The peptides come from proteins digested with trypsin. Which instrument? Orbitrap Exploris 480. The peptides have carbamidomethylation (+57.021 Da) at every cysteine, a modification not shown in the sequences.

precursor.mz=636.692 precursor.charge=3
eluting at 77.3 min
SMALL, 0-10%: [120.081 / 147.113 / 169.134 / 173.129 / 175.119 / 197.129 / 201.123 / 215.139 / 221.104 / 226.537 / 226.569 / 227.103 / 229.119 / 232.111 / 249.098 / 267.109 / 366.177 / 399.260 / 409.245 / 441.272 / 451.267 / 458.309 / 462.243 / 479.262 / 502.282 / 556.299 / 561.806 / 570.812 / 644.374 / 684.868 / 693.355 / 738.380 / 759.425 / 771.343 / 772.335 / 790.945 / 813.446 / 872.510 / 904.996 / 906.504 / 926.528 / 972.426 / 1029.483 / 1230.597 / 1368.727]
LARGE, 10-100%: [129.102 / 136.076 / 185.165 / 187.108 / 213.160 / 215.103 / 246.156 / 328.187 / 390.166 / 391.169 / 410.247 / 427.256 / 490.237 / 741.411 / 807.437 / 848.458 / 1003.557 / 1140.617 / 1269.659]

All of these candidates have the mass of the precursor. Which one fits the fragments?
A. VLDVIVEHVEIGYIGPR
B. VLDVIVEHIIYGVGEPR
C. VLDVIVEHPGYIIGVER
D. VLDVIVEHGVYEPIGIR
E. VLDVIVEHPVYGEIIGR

Option E. In terms of matched b and y ions, the counts are 15 for A, 15 for B, 16 for C, 16 for D and 19 for E.

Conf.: 0.99
Peak identities: 175.119 y1; 458.309 y4; 644.374 y6; 807.437 y7; 906.504 y8; 1003.557 y9; 502.282 y9++; 1140.617 y10; 570.812 y10++; 1269.659 y11; 1368.727 y12; 684.868 y12++; 741.411 y13++; 790.945 y14++; 848.458 y15++; 904.996 y16++; 213.160 b2; 328.187 b3; 427.256 b4; 561.806 y10-H2O++; 409.245 b4-H2O; 185.165 a2; 399.260 a4; 169.134 PV-CO internal; 187.108 DV-CO internal; 197.129 PV internal; 201.123 LD-CO internal; 215.103 DV internal; 229.119 LD internal; 249.098 EH-H2O internal; 267.109 EH internal; 366.177 VEH internal; 441.272 LDVI internal; 479.262 IVEH internal; 136.076 Imm-Y